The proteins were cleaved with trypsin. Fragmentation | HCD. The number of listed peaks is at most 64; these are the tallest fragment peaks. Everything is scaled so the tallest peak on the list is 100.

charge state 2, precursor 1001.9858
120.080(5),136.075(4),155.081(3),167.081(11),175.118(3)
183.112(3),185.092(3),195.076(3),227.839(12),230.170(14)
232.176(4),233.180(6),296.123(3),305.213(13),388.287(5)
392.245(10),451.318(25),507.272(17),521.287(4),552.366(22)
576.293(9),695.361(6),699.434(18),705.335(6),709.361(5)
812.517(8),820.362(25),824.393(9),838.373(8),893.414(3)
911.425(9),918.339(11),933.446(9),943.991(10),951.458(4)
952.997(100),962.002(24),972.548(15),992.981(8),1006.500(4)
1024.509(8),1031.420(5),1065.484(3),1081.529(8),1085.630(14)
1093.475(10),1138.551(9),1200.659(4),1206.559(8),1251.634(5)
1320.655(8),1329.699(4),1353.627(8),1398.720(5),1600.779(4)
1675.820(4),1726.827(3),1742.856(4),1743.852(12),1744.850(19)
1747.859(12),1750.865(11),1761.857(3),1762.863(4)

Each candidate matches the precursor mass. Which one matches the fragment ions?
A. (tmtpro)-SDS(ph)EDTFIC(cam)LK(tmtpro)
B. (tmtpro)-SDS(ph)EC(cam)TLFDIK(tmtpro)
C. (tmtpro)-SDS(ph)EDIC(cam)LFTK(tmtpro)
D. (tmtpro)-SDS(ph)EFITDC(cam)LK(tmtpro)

C; (tmtpro)-SDS(ph)EDIC(cam)LFTK(tmtpro). Matched b and y ions stand at 7 for A, 5 for B, 12 for C and 5 for D.

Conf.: high
Assigned peaks:
mz,ion
952.997,p-H3PO4^2
820.362,b5-H3PO4
451.318,y1
552.366,y2
699.434,y3
507.272,b2
972.548,y5
1085.630,y6
305.213,cleaved tag
918.339,b5
1093.475,b7-H3PO4
392.245,b1
933.446,b6-H3PO4
576.293,b3-H3PO4
812.517,y4
1353.627,b9-H3PO4
1206.559,b8-H3PO4
992.981,p-H2O^2
705.335,b4-H3PO4
1031.420,b6
1398.720,y9-H3PO4
120.080,imm. F
1329.699,y8
1200.659,y7